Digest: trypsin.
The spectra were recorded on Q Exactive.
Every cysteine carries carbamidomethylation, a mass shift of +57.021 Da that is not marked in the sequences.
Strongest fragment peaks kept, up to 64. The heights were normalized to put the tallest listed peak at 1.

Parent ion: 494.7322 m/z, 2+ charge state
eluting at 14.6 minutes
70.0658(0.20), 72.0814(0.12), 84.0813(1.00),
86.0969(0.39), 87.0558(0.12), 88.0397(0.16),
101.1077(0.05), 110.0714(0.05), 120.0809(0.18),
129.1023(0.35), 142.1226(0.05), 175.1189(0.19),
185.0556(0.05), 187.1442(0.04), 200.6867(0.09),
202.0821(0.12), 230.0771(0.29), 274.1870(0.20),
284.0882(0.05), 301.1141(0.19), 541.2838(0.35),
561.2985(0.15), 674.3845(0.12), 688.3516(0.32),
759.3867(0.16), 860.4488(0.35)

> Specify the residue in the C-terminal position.
Arginine, written R.

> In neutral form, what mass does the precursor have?
987.450 Da; that is (m/z − 1.00728) times 2.

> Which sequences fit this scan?
NDAFGTAHR
How sure: near certain, 99%

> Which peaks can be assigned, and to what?
- y1 +R, 175.1189
- y5, 541.2838
- y6 +F, 688.3516
- y7 +A, 759.3867
- b2 +ND, 230.0771
- b3 +A, 301.1141
- b3-NH3, 284.0882
- a1, 87.0558
- a2, 202.0821
- D immonium, 88.0397
- H immonium, 110.0714
- F immonium, 120.0809

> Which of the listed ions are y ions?
y1, y5, y6 and y7.

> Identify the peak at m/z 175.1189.
Ion: y1. m/z: 175.1189. Corresponds to the last residue (R), charge 1+.